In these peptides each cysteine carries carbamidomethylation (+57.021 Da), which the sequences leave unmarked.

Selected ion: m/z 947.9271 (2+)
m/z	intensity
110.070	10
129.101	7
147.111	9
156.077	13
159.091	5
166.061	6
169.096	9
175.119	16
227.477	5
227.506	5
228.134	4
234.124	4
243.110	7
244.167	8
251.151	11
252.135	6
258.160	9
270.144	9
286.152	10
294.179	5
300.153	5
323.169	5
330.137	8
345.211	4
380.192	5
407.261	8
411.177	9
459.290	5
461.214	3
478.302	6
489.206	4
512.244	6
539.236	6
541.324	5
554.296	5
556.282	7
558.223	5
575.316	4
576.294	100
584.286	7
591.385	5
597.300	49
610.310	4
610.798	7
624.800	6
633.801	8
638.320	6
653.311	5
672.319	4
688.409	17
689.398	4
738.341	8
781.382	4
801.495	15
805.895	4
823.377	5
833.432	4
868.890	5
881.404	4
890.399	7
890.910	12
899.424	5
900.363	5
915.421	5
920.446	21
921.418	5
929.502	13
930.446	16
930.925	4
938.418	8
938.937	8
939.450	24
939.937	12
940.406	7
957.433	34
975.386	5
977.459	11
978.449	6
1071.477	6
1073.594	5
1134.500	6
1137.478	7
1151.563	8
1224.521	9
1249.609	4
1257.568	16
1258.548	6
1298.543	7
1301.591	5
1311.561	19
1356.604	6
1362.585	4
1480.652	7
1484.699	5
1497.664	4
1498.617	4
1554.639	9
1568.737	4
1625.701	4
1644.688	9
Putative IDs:
  IHCNLWNPPNQCWR	strong, 90%
Chemical formula: C83H119N27O21S2; Error: -6.3 ppm; Intensity explained: 19%; Protein match: Trappin-6 (O62652); Residues: 60-73; Organism: Bos taurus; Precursor neutral mass: 1893.840 Da; Residues the ladder does not order: I1-H2, N4-L5, P8-W13
Peak labels: 110.070 -> imm. H | 159.091 -> imm. W | 175.119 -> y1 | 251.151 -> b2 | 411.177 -> b3 | 461.214 -> b7-NH3++ | 610.310 -> a5 | 638.320 -> b5 | 921.418 -> b7-NH3 | 938.418 -> b7 | 938.937 -> precursor-H2O++ | 940.406 -> y7-NH3 | 957.433 -> y7 | 1071.477 -> y8 | 1257.568 -> y9 | 1356.604 -> b11-H2O | 1484.699 -> y11 | 1644.688 -> y12

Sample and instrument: organism=Bos taurus. Conditions of this sample: strain: Holstein; material: rumen epithelium. Enzymatic digestion was performed using trypsin. Instrument: Q Exactive HF (fragmentation by HCD).